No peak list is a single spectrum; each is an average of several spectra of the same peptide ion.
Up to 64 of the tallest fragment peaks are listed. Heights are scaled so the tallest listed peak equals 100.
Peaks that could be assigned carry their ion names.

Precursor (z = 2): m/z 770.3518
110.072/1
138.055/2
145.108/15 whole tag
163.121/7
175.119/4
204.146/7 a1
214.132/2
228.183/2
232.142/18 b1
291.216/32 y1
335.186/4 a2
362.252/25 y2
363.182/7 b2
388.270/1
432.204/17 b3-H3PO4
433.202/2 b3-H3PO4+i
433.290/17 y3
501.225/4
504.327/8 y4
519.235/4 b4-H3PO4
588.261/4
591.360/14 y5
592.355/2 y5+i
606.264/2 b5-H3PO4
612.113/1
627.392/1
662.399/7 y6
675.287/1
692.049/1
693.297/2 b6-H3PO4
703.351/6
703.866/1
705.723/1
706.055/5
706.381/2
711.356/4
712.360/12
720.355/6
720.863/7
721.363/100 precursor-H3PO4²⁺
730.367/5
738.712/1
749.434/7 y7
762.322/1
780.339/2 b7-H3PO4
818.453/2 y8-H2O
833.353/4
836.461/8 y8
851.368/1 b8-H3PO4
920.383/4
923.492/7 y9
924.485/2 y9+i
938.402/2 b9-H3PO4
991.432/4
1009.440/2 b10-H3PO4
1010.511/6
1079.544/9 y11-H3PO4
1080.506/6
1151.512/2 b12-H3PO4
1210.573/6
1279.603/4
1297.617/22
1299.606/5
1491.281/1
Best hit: (itraq4)-SMS(ph)SSSSASAAAK(itraq4)
Certainty: 95%
Monoisotopic mass: 1538.6891 Da
Matched intensity: 69%
Bond coverage: 11 of 12
Protein match: Hydroxyacyl-coenzyme A dehydrogenase, mitochondrial (Hadh, Q61425)
Location: 11-23
Residues whose order the peaks leave open: S3-S4

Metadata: The sample is from Mus musculus. MS2 fragmentation method: HCD.